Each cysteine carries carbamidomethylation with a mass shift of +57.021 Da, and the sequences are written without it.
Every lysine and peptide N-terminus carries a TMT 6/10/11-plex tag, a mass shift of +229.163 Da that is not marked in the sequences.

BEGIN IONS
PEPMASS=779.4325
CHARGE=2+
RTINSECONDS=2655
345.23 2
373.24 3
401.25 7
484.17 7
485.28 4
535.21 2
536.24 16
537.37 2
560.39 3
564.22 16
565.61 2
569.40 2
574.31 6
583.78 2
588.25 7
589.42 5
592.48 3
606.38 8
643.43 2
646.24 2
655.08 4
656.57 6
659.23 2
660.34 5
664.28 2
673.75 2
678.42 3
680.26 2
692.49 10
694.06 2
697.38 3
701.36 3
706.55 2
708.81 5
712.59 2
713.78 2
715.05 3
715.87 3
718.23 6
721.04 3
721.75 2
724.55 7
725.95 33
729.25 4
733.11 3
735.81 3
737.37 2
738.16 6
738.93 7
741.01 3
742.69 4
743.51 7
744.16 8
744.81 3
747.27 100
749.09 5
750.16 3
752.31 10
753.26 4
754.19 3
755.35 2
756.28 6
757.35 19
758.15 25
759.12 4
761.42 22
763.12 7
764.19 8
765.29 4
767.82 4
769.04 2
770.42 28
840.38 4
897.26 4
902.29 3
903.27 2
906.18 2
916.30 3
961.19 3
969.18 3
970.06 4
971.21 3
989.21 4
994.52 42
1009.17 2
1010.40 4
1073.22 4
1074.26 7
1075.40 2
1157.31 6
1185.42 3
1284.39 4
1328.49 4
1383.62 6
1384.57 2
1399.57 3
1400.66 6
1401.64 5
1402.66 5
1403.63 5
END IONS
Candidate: GNYPGPSSPVVVR 0.99
Modifications: only the fixed ones
Molecular formula: C67[13C]4H113N18[15N]O20
Calculated mass: 1556.8514 Da
Intensity explained: 21%
Bond coverage: 6 of 12
From protein: Unconventional myosin-IXa (MYO9A, B2RTY4)
Position in protein: 2287-2299
Taxon: Homo sapiens
Precursor neutral mass: 1556.850 Da
Residues the ladder does not order: G1-N2, P4-G5, P9-V12
Explained peaks:
ion	m/z
b2	401.25
a3	536.24
b3	564.22
y5	569.40
b4-18	643.43
b5-17	701.36
b5	718.23
y7	743.51
precursor-18(2+)	770.42
y10	994.52
b12	1383.62
b12 13C	1384.57

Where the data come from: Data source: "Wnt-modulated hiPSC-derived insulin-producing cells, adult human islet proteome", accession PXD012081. The sample material stems from Homo sapiens. Sample conditions: run type: fraction series; material: hiPSC-derived pancreatic endocrine cells and adult pancreatic islets (mixed in TMT pool); extract: basic pH reversed-phase peptide fraction. The digesting enzyme was trypsin. Note that the data were acquired on Orbitrap Fusion with CID fragmentation. Fragment masses are of low resolution, good to about 0.5 m/z.